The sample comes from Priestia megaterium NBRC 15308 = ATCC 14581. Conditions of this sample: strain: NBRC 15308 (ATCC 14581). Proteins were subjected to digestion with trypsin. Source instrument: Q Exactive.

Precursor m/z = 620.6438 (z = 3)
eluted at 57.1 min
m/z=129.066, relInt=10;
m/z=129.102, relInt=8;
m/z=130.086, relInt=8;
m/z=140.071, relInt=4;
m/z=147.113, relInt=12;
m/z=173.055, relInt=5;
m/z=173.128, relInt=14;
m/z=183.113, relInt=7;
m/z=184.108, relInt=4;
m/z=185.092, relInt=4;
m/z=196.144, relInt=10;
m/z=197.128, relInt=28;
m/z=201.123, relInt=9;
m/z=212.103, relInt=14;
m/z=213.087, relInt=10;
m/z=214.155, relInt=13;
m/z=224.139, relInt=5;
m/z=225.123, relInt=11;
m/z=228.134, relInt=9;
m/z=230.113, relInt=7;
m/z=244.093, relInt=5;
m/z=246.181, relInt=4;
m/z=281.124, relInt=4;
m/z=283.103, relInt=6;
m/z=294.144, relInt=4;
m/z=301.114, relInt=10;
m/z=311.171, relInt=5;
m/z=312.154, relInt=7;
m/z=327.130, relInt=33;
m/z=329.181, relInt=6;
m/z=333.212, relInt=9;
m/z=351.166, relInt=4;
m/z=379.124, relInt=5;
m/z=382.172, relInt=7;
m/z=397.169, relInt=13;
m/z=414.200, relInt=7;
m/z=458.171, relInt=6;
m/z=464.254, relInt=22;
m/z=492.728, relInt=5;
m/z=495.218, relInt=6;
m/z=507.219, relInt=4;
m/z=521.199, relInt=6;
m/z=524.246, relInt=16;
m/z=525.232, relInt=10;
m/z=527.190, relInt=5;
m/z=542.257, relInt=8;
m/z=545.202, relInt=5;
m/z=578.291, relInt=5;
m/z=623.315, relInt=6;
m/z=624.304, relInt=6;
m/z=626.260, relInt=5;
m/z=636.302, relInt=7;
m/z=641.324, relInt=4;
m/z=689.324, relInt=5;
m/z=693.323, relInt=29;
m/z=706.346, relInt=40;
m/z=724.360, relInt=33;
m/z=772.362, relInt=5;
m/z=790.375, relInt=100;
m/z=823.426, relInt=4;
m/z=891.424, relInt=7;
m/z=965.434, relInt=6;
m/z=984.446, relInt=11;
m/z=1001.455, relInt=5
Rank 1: QIGDQVTVQTPGGDMSVK (confidence 0.99)
Modified residues: none
Molecular formula: C77H130N22O29S
Theoretical neutral mass: 1858.9095 Da
Error: +0.1 ppm
Share of listed intensity explained: 70%
Backbone bonds with an ion: 11 of 17
Protein match: Transcription elongation factor GreA (greA, A0A0B6A9Y6)
Species: Priestia megaterium
Observed mass: 1858.910 Da
Residues whose order the peaks leave open: Q1-D4, T7-Q9, G13-D14
Interpreted peaks: 147.113 -> y1 | 246.181 -> y2 | 333.212 -> y3 | 464.254 -> y4 | 636.302 -> y6 | 693.323 -> y7 | 790.375 -> y8 | 891.424 -> y9 | 414.200 -> b4 | 542.257 -> b5 | 641.324 -> b6 | 129.102 -> y1-H2O | 130.086 -> y1-NH3 | 772.362 -> y8-H2O | 224.139 -> b2-H2O | 225.123 -> b2-NH3 | 397.169 -> b4-NH3 | 524.246 -> b5-H2O | 525.232 -> b5-NH3 | 623.315 -> b6-H2O | 624.304 -> b6-NH3 | 724.360 -> b7-H2O | 823.426 -> b8-H2O | 214.155 -> a2 | 173.055 -> internal-GD | 173.128 -> internal-VT-CO | 183.113 -> internal-VT-H2O | 201.123 -> internal-VT | 212.103 -> internal-PGG | 228.134 -> internal-QV | 230.113 -> internal-QT | 244.093 -> internal-DQ | 301.114 -> internal-GDQ | 311.171 -> internal-QVT-H2O | 327.130 -> internal-PGGD | 329.181 -> internal-QVT | 458.171 -> internal-PGGDM | 545.202 -> internal-PGGDMS